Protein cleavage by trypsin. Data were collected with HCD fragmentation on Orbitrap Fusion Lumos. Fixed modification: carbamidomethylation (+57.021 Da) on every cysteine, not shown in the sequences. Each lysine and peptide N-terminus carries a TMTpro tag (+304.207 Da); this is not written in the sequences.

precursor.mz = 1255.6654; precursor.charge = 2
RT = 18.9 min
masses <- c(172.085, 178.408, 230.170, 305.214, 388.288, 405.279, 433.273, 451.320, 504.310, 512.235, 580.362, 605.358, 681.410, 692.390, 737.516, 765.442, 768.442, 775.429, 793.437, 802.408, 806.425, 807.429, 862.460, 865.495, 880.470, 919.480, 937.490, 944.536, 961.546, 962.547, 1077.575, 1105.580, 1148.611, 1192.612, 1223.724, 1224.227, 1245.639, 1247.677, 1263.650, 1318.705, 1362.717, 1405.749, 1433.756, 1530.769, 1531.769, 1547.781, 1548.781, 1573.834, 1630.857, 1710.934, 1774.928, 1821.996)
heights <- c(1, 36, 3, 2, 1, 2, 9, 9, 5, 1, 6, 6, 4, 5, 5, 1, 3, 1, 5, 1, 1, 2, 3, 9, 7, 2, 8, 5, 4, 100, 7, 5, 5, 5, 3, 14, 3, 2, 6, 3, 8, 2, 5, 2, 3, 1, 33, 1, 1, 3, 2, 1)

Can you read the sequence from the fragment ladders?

Precursor record: m/z 1255.6654 | charge 2+ | neutral mass 2509.316 Da.

y ions read from the C-terminal end; the starting point is water plus a proton (19.018):
y1 451.320: +432.302 = K(+304.21)
y2 580.362: +129.042 = E
y3 681.410: +101.048 = T
y4 768.442: +87.032 = S
y5 865.495: +97.053 = P
y6 962.547: +97.052 = P
y7 1077.575: +115.028 = D
y8 1148.611: +71.036 = A
y9 1247.677: +99.066 = V
y10 1318.705: +71.028 = A
y11 1405.749: +87.044 = S
y13 1573.834: +168.085 = possibly A + P
y14 1630.857: +57.023 = G
Subtracting the last y ion from MH+: 879.47 = a gap, left open

b series read N-terminus first; origin at a proton (1.007):
b1 433.273: +432.266 = Q with the terminal +304.21
b2 504.310: +71.037 = A
b3 605.358: +101.048 = T
b4 692.390: +87.032 = S
b5 793.437: +101.047 = T
b6 880.470: +87.033 = S
b7 937.490: +57.020 = G
b9 1105.580: +168.090 = possibly A + P
b10 1192.612: +87.032 = S
b11 1263.650: +71.038 = A
b12 1362.717: +99.067 = V
b13 1433.756: +71.039 = A
b14 1548.781: +115.025 = D

What the steps support is QATSTSG[168.090 Da]SAVADPPSTEK; they leave the rest open.

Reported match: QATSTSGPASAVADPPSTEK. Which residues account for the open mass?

- PA: calculated 168.090, observed 168.090
Peptide mass: 2509.316 Da (calculated).

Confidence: 0.99
Interpreted peaks: 451.320 y1, 580.362 y2, 681.410 y3, 768.442 y4, 865.495 y5, 962.547 y6, 1077.575 y7, 1148.611 y8, 1247.677 y9, 1318.705 y10, 1405.749 y11, 1573.834 y13, 1630.857 y14, 433.273 b1, 504.310 b2, 605.358 b3, 692.390 b4, 793.437 b5, 880.470 b6, 937.490 b7, 1105.580 b9, 1192.612 b10, 1263.650 b11, 1362.717 b12, 1433.756 b13, 1548.781 b14, 944.536 y6-18, 775.429 b5-18, 862.460 b6-18, 919.480 b7-18, 1245.639 b11-18, 1530.769 b14-18, 1531.769 b14-17, 405.279 a1, 765.442 a5, 512.235 internal PPSTE, 305.214 cleaved tag